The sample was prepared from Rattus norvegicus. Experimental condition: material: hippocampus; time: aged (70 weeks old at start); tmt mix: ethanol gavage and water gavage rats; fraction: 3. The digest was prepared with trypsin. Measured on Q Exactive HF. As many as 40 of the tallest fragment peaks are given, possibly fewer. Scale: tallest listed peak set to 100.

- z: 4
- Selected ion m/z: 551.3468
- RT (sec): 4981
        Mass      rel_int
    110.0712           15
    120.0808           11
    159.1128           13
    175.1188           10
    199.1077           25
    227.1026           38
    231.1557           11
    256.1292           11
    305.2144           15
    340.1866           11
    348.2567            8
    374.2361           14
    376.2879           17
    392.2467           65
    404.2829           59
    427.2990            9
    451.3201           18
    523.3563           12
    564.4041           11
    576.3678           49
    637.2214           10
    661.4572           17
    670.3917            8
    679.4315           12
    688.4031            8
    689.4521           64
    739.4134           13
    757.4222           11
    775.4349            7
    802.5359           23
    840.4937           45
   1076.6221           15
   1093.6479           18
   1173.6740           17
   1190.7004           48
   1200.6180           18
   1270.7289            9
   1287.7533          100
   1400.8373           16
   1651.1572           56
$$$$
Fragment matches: {"175.1188": "y1 +R", "840.4937": "y8", "1093.6479": "y10 +PR", "1190.7004": "y11 +P", "1287.7533": "y12 +P", "1400.8373": "y13 +L", "576.3678": "b3 +[+304.2071]-TLG", "689.4521": "b4 +L", "802.5359": "b5 +I", "1076.6221": "y10-NH3", "1173.6740": "y11-NH3", "1270.7289": "y12-NH3", "661.4572": "a4", "305.2144": "cleaved tag"}
Sequence: [+304.2071]-TLGLILPPPRPPLAVTSR
Assignment confidence: 0.90
PTMs: a TMTpro tag on the N-terminus; Molecular formula: C96[13C]7H177N25[15N]2O25; Error: -0.2 ppm; Share of listed intensity explained: 47%; Backbone bonds with an ion: 8 of 17; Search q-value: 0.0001; Protein: Adhesion G protein-coupled receptor B2 (Adgrb2, D3ZN99); Location: 816-833; Protein's organism: Rattus norvegicus; Residues the ladder does not order: T1-G3, P9-R10, P11-S17